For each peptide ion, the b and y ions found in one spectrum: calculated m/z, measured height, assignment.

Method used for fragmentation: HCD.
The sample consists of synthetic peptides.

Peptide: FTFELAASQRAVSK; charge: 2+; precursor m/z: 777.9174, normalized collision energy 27
    147.113,22 [y1]
    234.145,62 [y2]
    249.123,9 [b2]
    515.804,24 [y10 2+]
    525.234,34 [b4]
    580.325,13 [y11 2+]
    611.814,8 [b11 2+]
    638.318,9 [b5]
    653.859,67 [y12 2+]
    704.383,11 [y13 2+]
    775.442,35 [y7]
    846.479,58 [y8]
    917.516,100 [y9]
    1030.600,57 [y10]
    1159.643,12 [y11]
    1321.690,51 [b12]

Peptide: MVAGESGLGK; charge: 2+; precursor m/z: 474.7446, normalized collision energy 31
    147.113,1 [y1]
    204.134,5 [y2]
    231.116,26 [b2]
    302.153,3 [b3]
    317.218,4 [y3]
    359.690,1 [y8 2+]
    374.240,5 [y4]
    409.224,1 [y9 2+]
    461.272,11 [y5]
    590.314,3 [y6]
    647.336,21 [y7]
    718.373,100 [y8]
    817.441,15 [y9]

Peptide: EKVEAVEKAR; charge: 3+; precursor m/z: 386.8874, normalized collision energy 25
    175.119,12 [y1]
    187.629,4 [y3 2+]
    246.156,18 [y2]
    252.150,7 [y4 2+]
    258.145,2 [b2]
    301.685,11 [y5 2+]
    337.203,37 [y6 2+]
    357.213,2 [b3]
    374.251,43 [y3]
    401.725,36 [y7 2+]
    451.259,100 [y8 2+]
    503.294,73 [y4]
    515.306,7 [y9 2+]
    557.293,8 [b5]
    602.362,13 [y5]
    656.361,2 [b6]
    673.399,24 [y6]
    802.442,10 [y7]

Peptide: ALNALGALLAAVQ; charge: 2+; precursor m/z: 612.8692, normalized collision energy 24
    147.076,48 [y1]
    185.128,23 [b2]
    246.145,20 [y2]
    299.171,25 [b3]
    317.182,7 [y3]
    370.208,50 [b4]
    388.219,7 [y4]
    483.293,42 [b5]
    501.303,8 [y5]
    611.351,15 [b7]
    614.387,6 [y6]
    724.435,31 [b8]
    742.446,3 [y8]
    837.519,27 [b9]
    855.530,3 [y9]
    908.556,49 [b10]
    979.594,100 [b11]
    1078.662,25 [b12]

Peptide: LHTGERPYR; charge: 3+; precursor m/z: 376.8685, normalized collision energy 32
    175.119,20 [y1]
    218.121,4 [y3 2+]
    251.150,23 [b2]
    296.172,12 [y4 2+]
    338.182,3 [y2]
    389.204,23 [y6 2+]
    435.235,27 [y3]
    439.728,100 [y7 2+]
    508.257,27 [y8 2+]

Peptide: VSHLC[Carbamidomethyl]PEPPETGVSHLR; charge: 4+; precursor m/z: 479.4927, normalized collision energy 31
    175.119,5 [y1]
    187.108,1 [b2]
    213.135,1 [y3 2+]
    256.651,3 [y4 2+]
    257.149,1 [y7 3+]
    288.203,2 [y2]
    299.144,3 [b5 2+]
    324.167,10 [b3]
    332.514,4 [y9 3+]
    347.671,8 [b6 2+]
    364.865,23 [y10 3+]
    385.219,2 [y7 2+]
    412.192,7 [b7 2+]
    425.262,2 [y3]
    437.251,9 [b4]
    440.230,1 [y12 3+]
    449.741,2 [y8 2+]
    460.718,1 [b8 2+]
    498.267,40 [y9 2+]
    512.294,10 [y4]
    546.793,100 [y10 2+]
    597.281,30 [b5]
    611.362,2 [y5]
    668.384,9 [y6]
    694.334,1 [b6]
    769.432,19 [y7]
    823.377,10 [b7]
    898.474,9 [y8]
    995.527,11 [y9]
    1092.580,1 [y10]

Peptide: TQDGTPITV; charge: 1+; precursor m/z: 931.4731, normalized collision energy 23
    219.134,3 [y2]
    230.114,3 [b2]
    345.140,1 [b3]
    402.162,2 [b4]
    429.271,100 [y4]
    503.210,18 [b5]
    530.318,3 [y5]
    587.340,2 [y6]
    600.262,2 [b6]
    702.367,5 [y7]
    713.346,28 [b7]
    814.394,13 [b8]